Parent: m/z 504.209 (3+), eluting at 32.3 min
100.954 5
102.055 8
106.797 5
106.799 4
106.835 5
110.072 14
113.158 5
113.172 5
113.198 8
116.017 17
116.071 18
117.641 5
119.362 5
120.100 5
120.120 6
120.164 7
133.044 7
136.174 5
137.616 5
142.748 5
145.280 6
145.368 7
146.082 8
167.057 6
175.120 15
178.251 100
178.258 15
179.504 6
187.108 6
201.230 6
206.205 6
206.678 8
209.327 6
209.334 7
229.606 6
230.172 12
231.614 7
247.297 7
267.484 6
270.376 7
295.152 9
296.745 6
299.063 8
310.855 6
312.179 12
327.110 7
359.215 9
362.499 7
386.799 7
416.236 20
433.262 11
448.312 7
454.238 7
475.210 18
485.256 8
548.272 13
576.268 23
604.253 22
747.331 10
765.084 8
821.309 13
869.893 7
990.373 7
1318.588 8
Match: (tmt)-EGC(cam)NGC(cam)EM(diox)HR (0.90)
Elemental formula: C53[13C]4H92N19[15N]O22S3
Theoretical neutral mass: 1509.5962 Da
Explained intensity: 32%
Bonds covered: 9 of 9
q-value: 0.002
Protein: Hydrogenase large subunit domain protein (Dhaf_0996, B8FYG9)
Residues: 77-86
Species: Desulfitobacterium hafniense
Order not fixed by the main ion series: none
Assigned peaks:
100.954 5 unassigned
102.055 8 imm. E
106.797 5 unassigned
106.799 4 unassigned
106.835 5 unassigned
110.072 14 imm. H
113.158 5 unassigned
113.172 5 unassigned
113.198 8 unassigned
116.017 17 unassigned
116.071 18 unassigned
117.641 5 unassigned
119.362 5 unassigned
120.100 5 unassigned
120.120 6 unassigned
120.164 7 unassigned
133.044 7 imm. C(cam)
136.174 5 unassigned
137.616 5 unassigned
142.748 5 unassigned
145.280 6 unassigned
145.368 7 unassigned
146.082 8 unassigned
167.057 6 unassigned
175.120 15 y1
178.251 100 unassigned
178.258 15 unassigned
179.504 6 unassigned
187.108 6 unassigned
201.230 6 unassigned
206.205 6 unassigned
206.678 8 unassigned
209.327 6 unassigned
209.334 7 unassigned
229.606 6 unassigned
230.172 12 tag ion
231.614 7 unassigned
247.297 7 unassigned
267.484 6 unassigned
270.376 7 unassigned
295.152 9 y2-NH3
296.745 6 unassigned
299.063 8 unassigned
310.855 6 unassigned
312.179 12 y2
327.110 7 unassigned
359.215 9 b1
362.499 7 unassigned
386.799 7 unassigned
416.236 20 b2
433.262 11 unassigned
448.312 7 unassigned
454.238 7 unassigned
475.210 18 y3
485.256 8 unassigned
548.272 13 a3
576.268 23 b3
604.253 22 y4
747.331 10 b5
765.084 8 unassigned
821.309 13 y6
869.893 7 unassigned
990.373 7 unassigned
1318.588 8 unassigned

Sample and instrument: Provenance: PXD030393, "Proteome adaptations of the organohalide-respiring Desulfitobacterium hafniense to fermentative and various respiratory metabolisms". Species sampled: Desulfitobacterium hafniense DCB-2. The protease here was trypsin. Instrument: Orbitrap Fusion Lumos, HCD.